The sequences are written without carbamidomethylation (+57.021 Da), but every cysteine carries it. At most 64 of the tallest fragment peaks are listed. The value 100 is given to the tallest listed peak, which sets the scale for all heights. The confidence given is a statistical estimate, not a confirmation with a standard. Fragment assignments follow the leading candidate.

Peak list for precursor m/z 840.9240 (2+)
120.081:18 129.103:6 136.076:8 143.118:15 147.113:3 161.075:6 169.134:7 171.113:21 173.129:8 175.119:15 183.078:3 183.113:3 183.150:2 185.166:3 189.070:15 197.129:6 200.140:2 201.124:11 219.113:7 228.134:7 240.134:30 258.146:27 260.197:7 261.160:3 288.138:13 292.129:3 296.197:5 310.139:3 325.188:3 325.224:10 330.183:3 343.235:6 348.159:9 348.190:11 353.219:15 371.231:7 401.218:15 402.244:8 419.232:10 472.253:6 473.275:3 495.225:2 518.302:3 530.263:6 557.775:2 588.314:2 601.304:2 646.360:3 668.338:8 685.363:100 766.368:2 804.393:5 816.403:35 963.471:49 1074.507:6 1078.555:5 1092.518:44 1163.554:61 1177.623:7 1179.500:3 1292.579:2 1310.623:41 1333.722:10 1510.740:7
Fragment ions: 175.119 y1 +R; 402.244 y3 +NL; 588.314 y5 +GE; 685.363 y6 +P; 816.403 y7 +M; 963.471 y8 +F; 1092.518 y9 +E; 1163.554 y10 +A; 1310.623 y11 +F; 1510.740 y13 +SL; 171.113 b2 +AV; 258.146 b3 +S; 371.231 b4 +L; 518.302 b5 +F; 668.338 y6-NH3; 1074.507 y9-H2O; 240.134 b3-H2O; 353.219 b4-H2O; 143.118 a2; 343.235 a4; 173.129 internal-SL-CO; 183.113 internal-SL-H2O; 200.140 internal-NL-CO; 201.124 internal-SL; 219.113 internal-FA; 228.134 internal-NL; 261.160 internal-LF; 330.183 internal-SLF-H2O; 348.190 internal-SLF; 419.232 internal-SLFA; 495.225 internal-FAEF; 120.081 immonium F
Ranking:
1) AVSLFAEFMPGENLR | 99%
Modifications: none
Elemental formula: C76H117N19O22S
Theoretical neutral mass: 1679.8341 Da
Matched intensity: 76%
Bond coverage: 11 of 14
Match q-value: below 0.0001
From protein: DUF924 domain-containing protein (Pden_0612, A1AZN0)
Residues: 127-141
Protein's organism: Paracoccus denitrificans
Neutral mass: 1679.833 Da
Order not shown by the fragments: A1-V2, G11-E12, N13-L14

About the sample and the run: The sample was prepared from Paracoccus denitrificans PD1222. Experimental condition: strain: PD1222; material: cells; time: mid-exponential phase; extract: SDS lysate, tryptic peptides (SP3). The sample was digested using trypsin. Mass spectrometer used: Q Exactive.